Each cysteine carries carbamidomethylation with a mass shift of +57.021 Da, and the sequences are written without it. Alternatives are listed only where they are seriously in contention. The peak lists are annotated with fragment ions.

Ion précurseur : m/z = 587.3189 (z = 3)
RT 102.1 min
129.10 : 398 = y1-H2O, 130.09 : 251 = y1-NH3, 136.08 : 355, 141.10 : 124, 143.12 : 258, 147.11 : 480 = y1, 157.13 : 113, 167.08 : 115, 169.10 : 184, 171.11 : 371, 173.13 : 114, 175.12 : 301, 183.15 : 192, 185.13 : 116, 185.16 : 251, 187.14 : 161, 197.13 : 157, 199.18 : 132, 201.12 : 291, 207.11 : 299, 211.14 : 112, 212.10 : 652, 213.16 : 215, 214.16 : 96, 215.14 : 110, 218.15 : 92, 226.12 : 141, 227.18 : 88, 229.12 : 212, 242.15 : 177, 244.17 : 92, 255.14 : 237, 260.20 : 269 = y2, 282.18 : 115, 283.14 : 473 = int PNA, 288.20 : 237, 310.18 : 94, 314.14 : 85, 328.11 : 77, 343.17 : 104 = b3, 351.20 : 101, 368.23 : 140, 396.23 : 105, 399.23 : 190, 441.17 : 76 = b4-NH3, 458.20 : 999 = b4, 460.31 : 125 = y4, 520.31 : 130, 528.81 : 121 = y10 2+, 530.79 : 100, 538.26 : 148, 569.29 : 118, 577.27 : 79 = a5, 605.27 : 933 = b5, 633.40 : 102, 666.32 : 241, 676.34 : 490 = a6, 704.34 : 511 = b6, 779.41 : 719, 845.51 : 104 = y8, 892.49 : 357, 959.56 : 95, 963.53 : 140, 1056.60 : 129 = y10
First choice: RADDFVPNANTVTVLK (99%)
Modified residues: none; Error: +4.8 ppm; Backbone bonds with an ion: 8 of 15; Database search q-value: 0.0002; From protein: TraB domain-containing protein (CELE_F38A5.2, H2KZA2)

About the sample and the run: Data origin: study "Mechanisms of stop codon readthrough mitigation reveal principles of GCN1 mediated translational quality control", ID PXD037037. Organisms in this study: Caenorhabditis elegans and Homo sapiens. Cleavage enzyme: trypsin. Spectra from Q Exactive HF, fragmentation method HCD.